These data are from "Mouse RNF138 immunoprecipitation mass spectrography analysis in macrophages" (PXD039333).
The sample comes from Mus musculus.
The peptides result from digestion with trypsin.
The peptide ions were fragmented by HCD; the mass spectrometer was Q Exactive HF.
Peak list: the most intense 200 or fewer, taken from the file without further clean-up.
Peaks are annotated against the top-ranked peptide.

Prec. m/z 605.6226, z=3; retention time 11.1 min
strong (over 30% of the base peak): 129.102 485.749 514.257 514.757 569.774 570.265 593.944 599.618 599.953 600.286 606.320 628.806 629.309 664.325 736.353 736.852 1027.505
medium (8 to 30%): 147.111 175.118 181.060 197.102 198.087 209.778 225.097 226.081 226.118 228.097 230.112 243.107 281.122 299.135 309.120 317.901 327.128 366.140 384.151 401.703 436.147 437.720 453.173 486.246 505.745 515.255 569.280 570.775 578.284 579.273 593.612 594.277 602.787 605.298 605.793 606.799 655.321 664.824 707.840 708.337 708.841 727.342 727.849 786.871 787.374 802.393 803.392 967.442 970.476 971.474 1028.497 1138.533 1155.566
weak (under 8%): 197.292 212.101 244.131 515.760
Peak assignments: 175.118 (y1), 212.101 (int TQ-H2O), 225.097 (b2-H2O), 226.081 (b2-NH3), 226.118 (int GPA), 230.112 (int TQ), 243.107 (b2), 327.128 (b3-NH3), 384.151 (b4-NH3), 401.703 (y6 2+), 485.749 (y8 2+), 486.246 (y8 2+ M+1), 505.745 (y9-NH3 2+), 514.257 (y9 2+), 514.757 (y9 2+ M+1), 515.255 (y9 2+ M+2), 515.760 (y9 2+ M+3), 569.774 (y10-NH3 2+), 578.284 (y10 2+), 599.618 (prec-H2O 3+), 599.953 (prec-H2O 3+ M+1), 600.286 (prec-H2O 3+ M+2), 628.806 (y11 2+), 629.309 (y11 2+ M+1), 655.321 (y12-H2O 2+), 664.325 (y12 2+), 664.824 (y12 2+ M+1), 707.840 (y13 2+), 708.337 (y13 2+ M+1), 708.841 (y13 2+ M+2), 727.342 (y14-H2O 2+), 727.849 (y14-H2O 2+ M+1), 736.353 (y14 2+), 736.852 (y14 2+ M+1), 786.871 (y15 2+), 787.374 (y15 2+ M+1), 802.393 (y6), 803.392 (y6 M+1), 970.476 (y8), 971.474 (y8 M+1), 1027.505 (y9), 1138.533 (y10-NH3), 1155.566 (y10)
Candidates, best first:
* QNTGSATQGPAYH(cam)GVNR, fair
Neutral mass: 1813.846 Da